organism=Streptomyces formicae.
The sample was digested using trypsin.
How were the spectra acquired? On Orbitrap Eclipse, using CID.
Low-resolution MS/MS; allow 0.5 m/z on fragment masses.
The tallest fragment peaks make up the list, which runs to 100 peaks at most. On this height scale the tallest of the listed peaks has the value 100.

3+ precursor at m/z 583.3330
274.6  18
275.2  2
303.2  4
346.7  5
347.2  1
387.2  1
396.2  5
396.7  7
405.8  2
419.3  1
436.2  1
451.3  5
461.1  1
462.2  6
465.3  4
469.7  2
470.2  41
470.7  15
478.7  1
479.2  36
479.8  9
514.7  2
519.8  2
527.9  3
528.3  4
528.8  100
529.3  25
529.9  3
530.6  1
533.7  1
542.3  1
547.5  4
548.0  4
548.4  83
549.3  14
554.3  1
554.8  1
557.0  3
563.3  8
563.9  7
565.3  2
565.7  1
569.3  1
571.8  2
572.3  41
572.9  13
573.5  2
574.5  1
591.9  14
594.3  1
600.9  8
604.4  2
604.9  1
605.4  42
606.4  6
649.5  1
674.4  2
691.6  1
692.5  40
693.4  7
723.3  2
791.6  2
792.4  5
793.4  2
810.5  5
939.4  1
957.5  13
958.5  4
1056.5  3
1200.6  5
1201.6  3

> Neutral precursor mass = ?
Result 1746.977 Da; calc: (m/z − 1.00728) × 3.

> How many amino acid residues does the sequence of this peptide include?
Residue count: 11.

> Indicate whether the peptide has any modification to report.
Yes. Reportable: a TMTpro tag on the N-terminus and a TMTpro tag on K11.

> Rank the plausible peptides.
[+304.2071]-AAFESFVSGPK[+304.2071]
Assignment confidence: 99%

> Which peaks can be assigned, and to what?
274.6 -> y2 2+, 303.2 -> y3 2+, 396.2 -> y5 2+, 451.3 -> y1, 469.7 -> y6 2+, 470.7 -> b6-H2O 2+ or b6-NH3 2+, 479.2 -> b6 2+, 519.8 -> b7-H2O 2+, 528.8 -> b7 2+, 548.4 -> y2, 549.3 -> y2 isotope, 563.3 -> b8-H2O 2+, 572.3 -> b8 2+, 591.9 -> b9-H2O 2+, 600.9 -> b9 2+, 605.4 -> y3, 606.4 -> y3 isotope, 674.4 -> y4-H2O, 692.5 -> y4, 693.4 -> y4 isotope, 723.3 -> b4, 791.6 -> y5, 810.5 -> b5, 957.5 -> b6, 958.5 -> b6 isotope, 1056.5 -> b7, 1200.6 -> b9, 1201.6 -> b9 isotope

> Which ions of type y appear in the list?
y1, y2, y3, y4, y5 and y6.

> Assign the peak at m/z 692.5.
You are looking at y4 at m/z 692.5, which corresponds to the last 4 residues (SGPK), charge 1+.